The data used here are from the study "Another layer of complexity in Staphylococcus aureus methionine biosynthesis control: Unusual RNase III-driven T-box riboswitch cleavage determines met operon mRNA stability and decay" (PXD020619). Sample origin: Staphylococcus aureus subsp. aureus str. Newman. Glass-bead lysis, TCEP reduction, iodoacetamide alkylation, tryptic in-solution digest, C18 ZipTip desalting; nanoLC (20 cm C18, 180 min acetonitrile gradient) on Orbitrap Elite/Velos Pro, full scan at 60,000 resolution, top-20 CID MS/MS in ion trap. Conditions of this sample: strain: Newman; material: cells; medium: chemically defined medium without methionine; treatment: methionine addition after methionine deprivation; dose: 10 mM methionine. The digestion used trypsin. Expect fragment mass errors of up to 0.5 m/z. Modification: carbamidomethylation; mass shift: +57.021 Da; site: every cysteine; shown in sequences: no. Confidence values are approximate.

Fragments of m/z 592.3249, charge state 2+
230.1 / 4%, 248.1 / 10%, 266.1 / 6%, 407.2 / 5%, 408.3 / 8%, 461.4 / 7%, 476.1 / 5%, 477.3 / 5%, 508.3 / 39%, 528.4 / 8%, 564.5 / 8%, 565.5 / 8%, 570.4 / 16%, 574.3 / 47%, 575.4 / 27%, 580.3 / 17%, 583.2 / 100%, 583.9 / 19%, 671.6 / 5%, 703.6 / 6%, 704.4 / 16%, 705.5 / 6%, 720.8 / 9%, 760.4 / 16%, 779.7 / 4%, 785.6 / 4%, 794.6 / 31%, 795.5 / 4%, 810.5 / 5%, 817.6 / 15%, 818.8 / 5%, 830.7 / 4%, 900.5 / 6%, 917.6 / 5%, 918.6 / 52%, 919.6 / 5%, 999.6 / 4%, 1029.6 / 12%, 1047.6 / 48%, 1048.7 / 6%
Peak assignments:
* 248.1 = b2-18
* 266.1 = b2
* 461.4 = y3
* 575.4 = y4
* 583.2 = precursor-18^2
* 704.4 = y5
* 817.6 = y6
* 818.8 = y6+i
* 900.5 = y7-18
* 918.6 = y7
* 919.6 = y7+i
* 999.6 = b8
* 1029.6 = y8-18
* 1047.6 = y8
* 1048.7 = y8+i
Candidates:
  K[Label:13C(6)15N(2)]ETLENYIR[Label:13C(6)15N(4)]	99%
Chemical formula: C39[13C]12H84N8[15N]6O17
Monoisotopic mass: 1182.6364 Da
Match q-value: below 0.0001
Source protein: Ribonuclease Y (rny, A6QGI5)
Protein positions: 434-442
Neutral mass: 1182.635 Da
Order not shown by the fragments: Y7-I8